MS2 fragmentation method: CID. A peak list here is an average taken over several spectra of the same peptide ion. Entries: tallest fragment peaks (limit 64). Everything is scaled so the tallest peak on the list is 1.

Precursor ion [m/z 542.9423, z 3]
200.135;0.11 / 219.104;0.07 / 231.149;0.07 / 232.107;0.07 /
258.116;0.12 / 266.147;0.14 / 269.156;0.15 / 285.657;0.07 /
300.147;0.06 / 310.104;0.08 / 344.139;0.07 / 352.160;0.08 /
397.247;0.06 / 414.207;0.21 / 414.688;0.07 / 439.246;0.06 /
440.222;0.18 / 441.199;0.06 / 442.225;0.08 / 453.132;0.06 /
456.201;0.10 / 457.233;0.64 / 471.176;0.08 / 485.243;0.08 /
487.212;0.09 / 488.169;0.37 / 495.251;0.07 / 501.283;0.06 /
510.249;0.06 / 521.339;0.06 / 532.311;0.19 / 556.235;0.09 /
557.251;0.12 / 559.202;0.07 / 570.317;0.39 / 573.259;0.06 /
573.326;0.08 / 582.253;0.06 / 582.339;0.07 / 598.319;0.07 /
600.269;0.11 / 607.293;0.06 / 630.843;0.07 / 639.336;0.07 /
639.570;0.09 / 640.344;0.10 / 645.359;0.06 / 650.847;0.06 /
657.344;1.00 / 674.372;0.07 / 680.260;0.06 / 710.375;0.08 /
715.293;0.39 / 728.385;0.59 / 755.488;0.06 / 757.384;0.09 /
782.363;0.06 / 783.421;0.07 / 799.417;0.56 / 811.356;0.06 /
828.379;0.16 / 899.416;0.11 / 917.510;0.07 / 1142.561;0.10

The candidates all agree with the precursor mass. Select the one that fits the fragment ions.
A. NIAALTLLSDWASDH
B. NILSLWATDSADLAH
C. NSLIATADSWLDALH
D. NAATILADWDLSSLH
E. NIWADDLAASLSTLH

NIWADDLAASLSTLH, labeled E. Series b and y, matched ions: 0 for A, 1 for B, 2 for C, 1 for D and 15 for E.

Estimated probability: 99%
Peak annotations:
- y6, 657.344
- y4, 457.233
- y7, 728.385
- y8, 799.417
- b6, 715.293
- y5, 570.317
- WADD internal, 488.169
- b3, 414.207
- b7, 828.379
- y2, 269.156
- WA internal, 258.116
- a2, 200.135
- b8, 899.416
- b5, 600.269
- y11, 1142.561
- b4, 485.243
- y7-18, 710.375
- y5^2+, 285.657
- y6-18, 639.336
- DDL internal, 344.139
- y12^2+, 607.293
- DLA internal, 300.147
- b7-17, 811.356
- b5-18, 582.253